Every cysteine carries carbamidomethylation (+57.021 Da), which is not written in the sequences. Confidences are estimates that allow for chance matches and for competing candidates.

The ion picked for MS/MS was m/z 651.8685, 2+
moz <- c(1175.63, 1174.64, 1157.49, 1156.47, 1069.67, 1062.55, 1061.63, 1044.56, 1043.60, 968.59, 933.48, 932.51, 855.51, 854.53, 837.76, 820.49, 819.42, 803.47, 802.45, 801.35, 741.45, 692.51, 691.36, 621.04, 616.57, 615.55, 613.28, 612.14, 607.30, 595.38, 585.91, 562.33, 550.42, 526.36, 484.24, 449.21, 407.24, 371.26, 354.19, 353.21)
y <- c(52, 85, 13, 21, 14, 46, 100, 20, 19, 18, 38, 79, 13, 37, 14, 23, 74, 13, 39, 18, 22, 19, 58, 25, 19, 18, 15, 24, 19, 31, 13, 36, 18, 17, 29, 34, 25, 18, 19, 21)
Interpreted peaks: 449.21 (y4) | 562.33 (y5 +I) | 691.36 (y6 +E) | 819.42 (y7 +Q) | 932.51 (y8 +I) | 1061.63 (y9 +E) | 1174.64 (y10 +L) | 371.26 (b3 +KLE) | 484.24 (b4 +I) | 741.45 (b6 +QE) | 854.53 (b7 +I) | 968.59 (b8 +N) | 1069.67 (b9 +T) | 1043.60 (y9-18) | 1044.56 (y9-17) | 353.21 (b3-18) | 595.38 (b5-17) | 692.51 (y6+i) | 820.49 (y7+i) | 855.51 (b7+i) | 933.48 (y8+i) | 1062.55 (y9+i) | 1175.63 (y10+i)
Potential peptides:
  KLEIQEINTSK [0.99]
Modifications: none
Formula: C56H99N15O20
Monoisotopic mass: 1301.7191 Da
Mass error: +2.6 ppm
Bonds covered: 9 of 10
Species: Mesomycoplasma hyopneumoniae
Residues the ladder does not order: S10-K11

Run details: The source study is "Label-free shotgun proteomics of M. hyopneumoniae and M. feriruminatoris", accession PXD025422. The study's record names Mesomycoplasma hyopneumoniae 232 and Mycoplasma feriruminatoris. Recorded for this sample: strain: 232; material: cells; medium: Hayflick medium without glucose with 0.5% sodium pyruvate; time: 48 h growth. Protease for the digest: trypsin. The mass spectrometer used was LTQ Orbitrap Velos, with CID as the fragmentation method. Low-resolution MS/MS; allow 0.5 m/z on fragment masses.